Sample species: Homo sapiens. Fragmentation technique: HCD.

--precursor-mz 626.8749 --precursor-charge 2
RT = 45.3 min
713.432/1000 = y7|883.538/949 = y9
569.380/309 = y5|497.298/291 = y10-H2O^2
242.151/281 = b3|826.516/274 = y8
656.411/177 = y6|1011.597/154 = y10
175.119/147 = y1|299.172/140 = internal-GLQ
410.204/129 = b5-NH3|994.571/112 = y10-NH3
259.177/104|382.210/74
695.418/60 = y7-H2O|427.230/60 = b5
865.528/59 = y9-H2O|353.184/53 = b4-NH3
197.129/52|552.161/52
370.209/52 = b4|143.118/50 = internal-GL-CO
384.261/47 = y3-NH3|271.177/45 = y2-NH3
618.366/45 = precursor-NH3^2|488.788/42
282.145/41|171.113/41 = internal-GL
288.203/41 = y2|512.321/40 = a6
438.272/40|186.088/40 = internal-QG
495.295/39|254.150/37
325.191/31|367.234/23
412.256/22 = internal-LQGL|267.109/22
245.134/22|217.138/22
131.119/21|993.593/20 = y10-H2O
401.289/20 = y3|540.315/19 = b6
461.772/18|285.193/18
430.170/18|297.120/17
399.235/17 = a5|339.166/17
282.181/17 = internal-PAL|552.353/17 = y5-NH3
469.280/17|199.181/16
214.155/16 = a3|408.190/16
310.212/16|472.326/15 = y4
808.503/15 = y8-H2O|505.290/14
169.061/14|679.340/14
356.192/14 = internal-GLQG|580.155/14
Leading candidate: AGLQGLGSPALIR, 99%
Modifications: none; Molecular formula: C55H97N17O16; Calculated mass: 1251.7299 Da; Mass error: +4.2 ppm; Matched intensity: 85%; Backbone bonds with an ion: 10 of 12; Neutral mass: 1251.735 Da